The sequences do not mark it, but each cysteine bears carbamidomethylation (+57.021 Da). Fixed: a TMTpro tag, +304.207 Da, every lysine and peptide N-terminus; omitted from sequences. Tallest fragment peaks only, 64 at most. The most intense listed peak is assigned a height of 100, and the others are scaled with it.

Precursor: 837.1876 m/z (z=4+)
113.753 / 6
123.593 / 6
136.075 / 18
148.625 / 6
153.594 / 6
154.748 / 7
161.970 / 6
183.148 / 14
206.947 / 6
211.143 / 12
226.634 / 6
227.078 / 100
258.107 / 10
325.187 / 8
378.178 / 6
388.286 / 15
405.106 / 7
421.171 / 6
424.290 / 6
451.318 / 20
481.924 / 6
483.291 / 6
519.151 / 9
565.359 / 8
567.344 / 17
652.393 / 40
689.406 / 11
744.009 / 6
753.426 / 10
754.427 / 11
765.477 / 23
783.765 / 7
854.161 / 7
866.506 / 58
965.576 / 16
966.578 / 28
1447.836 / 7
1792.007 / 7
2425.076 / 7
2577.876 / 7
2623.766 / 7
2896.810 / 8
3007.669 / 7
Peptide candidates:
  YVWLVYEQEQPLNCDEPILSNK (90%)
Elemental formula: C140[13C]14H235N31[15N]4O45S; Intensity explained: 41%; Backbone bonds with an ion: 8 of 21; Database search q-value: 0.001; Protein match: Phosphatidylethanolamine-binding protein 1 (Pebp1, P31044); Taxon: Rattus norvegicus; Precursor neutral mass: 3344.721 Da; Stretches of unproven order: Y1-V2, Y6-I18
Annotated peaks: y1 +K (451.318), y2 +N (565.359), y3 +S (652.393), y4 +L (765.477), b2 +YV (567.344), b3 +W (753.426), b4 +L (866.506), b5 +V (965.576), internal-PLN (325.187), internal-CDE (405.106), internal-YEQ (421.171), internal-NCDE (519.151), Imm-Y (136.075)

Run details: Material from Rattus norvegicus was analysed. Sample details: material: primary neurons. Proteolysis: trypsin. Instrument = Orbitrap Exploris 480. Where isotope peaks gave a fragment's charge, it was converted to its singly charged m/z.